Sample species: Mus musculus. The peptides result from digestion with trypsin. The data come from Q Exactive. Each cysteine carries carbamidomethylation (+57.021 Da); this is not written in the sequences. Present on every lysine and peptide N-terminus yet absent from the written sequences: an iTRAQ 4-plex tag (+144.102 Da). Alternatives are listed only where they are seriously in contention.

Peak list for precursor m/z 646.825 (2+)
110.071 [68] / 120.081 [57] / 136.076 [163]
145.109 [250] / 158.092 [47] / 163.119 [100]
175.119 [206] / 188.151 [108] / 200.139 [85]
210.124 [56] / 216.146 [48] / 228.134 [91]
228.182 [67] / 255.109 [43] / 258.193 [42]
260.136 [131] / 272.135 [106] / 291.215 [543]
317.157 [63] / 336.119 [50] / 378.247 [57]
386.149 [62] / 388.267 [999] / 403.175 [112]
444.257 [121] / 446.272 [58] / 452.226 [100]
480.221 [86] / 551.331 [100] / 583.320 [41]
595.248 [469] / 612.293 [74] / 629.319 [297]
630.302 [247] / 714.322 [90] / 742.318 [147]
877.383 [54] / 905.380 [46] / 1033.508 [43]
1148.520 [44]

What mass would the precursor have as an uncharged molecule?
First m/z − 1.00728, then × 2: 1291.635 Da.

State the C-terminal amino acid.
K, that is, lysine.

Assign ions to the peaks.
- 291.215: y(1) +K
- 388.267: y(2) +P
- 551.331: y(3) +Y
- 1033.508: y(7)
- 260.136: b(1) +N(deam)
- 317.157: b(2) +G
- 480.221: b(3) +Y
- 595.248: b(4) +D
- 742.318: b(5) +F
- 905.380: b(6) +Y
- 452.226: a(3)
- 714.322: a(5)
- 877.383: a(6)
- 336.119: int GYD
- 120.081: imm. F
- 136.076: imm. Y
- 145.109: cleaved tag

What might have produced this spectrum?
{"N(deam)GYDFYPK": "99%"}

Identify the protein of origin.
Tripeptidyl-peptidase 2 (Tpp2, Q64514), residues 116 to 123 (not unique: other genes encoding it, 2).